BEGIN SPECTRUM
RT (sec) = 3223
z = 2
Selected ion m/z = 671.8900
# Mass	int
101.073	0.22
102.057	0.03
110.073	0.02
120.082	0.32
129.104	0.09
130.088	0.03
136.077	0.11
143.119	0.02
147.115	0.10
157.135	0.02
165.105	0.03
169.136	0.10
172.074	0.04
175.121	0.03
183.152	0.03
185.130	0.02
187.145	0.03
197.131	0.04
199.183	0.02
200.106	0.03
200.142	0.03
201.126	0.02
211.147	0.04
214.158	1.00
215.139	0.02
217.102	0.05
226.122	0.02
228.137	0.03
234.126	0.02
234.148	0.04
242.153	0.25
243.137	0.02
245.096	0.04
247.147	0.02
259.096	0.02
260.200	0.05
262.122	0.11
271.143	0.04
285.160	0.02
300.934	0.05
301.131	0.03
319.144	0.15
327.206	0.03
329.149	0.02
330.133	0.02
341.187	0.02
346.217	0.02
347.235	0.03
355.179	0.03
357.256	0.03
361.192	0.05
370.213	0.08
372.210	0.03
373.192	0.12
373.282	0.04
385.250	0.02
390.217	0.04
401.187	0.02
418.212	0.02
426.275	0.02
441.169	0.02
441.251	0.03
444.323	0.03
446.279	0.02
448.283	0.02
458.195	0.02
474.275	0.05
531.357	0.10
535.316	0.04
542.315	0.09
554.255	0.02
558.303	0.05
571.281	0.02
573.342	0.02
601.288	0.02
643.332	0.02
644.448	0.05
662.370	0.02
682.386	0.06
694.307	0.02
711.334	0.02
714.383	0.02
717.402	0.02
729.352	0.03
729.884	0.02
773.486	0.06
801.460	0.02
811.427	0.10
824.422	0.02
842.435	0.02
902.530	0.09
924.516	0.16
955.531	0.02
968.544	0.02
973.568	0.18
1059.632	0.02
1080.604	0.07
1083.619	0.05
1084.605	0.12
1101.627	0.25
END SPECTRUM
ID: [Carbamidomethyl]-AIQAEEISALIK
Confidence: 65%
Alternative assignments: none
Precursor neutral mass: 1341.765 Da
Annotation: a1 = 101.073, imm E = 102.057, y1-H2O = 129.104, y1-NH3 = 130.088, y1 = 147.115, internal AL-CO = 157.135, internal AL = 185.130, internal QA = 200.106, internal IS = 201.126, a2 = 214.158, b2 = 242.153, internal EI = 243.137, internal EE = 259.096, y2 = 260.200, internal QAE = 329.149, internal AEE = 330.133, b3 = 370.213, y3 = 373.282, internal ISAL = 385.250, b4 = 441.251, y4 = 444.323, internal QAEE = 458.195, y5 = 531.357, y10-H2O²⁺ = 542.315, y6 = 644.448, y7 = 773.486, y8 = 902.530, y9 = 973.568, y10-H2O = 1083.619, y10-NH3 = 1084.605, y10 = 1101.627

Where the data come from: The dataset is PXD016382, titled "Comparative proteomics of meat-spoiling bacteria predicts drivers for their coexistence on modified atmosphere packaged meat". The sample: material: bacterial cells; medium: meat simulation medium; time: exponential growth phase. The protease here was trypsin. For these measurements the instrument was Q Exactive HF-X and fragmentation was done by HCD.